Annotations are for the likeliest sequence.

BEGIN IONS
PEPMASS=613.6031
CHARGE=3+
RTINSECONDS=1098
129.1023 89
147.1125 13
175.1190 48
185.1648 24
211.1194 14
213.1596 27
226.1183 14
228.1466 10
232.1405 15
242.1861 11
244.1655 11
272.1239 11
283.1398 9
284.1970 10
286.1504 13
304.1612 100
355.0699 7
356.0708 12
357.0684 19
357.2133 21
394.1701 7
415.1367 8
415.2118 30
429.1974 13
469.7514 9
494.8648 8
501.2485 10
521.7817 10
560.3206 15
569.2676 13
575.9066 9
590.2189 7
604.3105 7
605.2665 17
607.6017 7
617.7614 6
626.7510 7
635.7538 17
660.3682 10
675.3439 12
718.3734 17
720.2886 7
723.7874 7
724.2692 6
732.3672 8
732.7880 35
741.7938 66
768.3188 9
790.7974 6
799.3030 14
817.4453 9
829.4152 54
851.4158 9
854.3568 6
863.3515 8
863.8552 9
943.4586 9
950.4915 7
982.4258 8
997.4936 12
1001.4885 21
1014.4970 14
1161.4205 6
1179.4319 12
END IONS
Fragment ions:
304.1612: y_2
741.7938: y_12^2
175.1190: y_1
732.7880: y_12-H2O^2
357.2133: b_3
605.2665: y_4
799.3030: y_13^2
286.1504: y_2-H2O
242.1861: b_2
768.3188: b_13^2
575.9066: y_14^3
863.8552: y_14^2 iso1
494.8648: y_12^3
863.3515: y_14^2
607.6017: prec-H2O^3
720.2886: y_5
590.2189: b_5-NH3
790.7974: y_13-NH3^2
854.3568: y_14-H2O^2
617.7614: b_11^2
Peptide matches: {"IKDPDASKPEDWDER + a calcium ion in place of two protons (+37.947 Da) (site open)": 0.90}
From protein: Calreticulin (CALR, P27797)
Location: 208-222
Organism: Homo sapiens
Precursor neutral mass: 1837.787 Da

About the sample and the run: The sample was taken from Homo sapiens. Experimental condition: strain: HBMEC (human brain microvascular endothelial cells). enzyme=trypsin. Mass spectrometer Q Exactive HF, fragmentation HCD.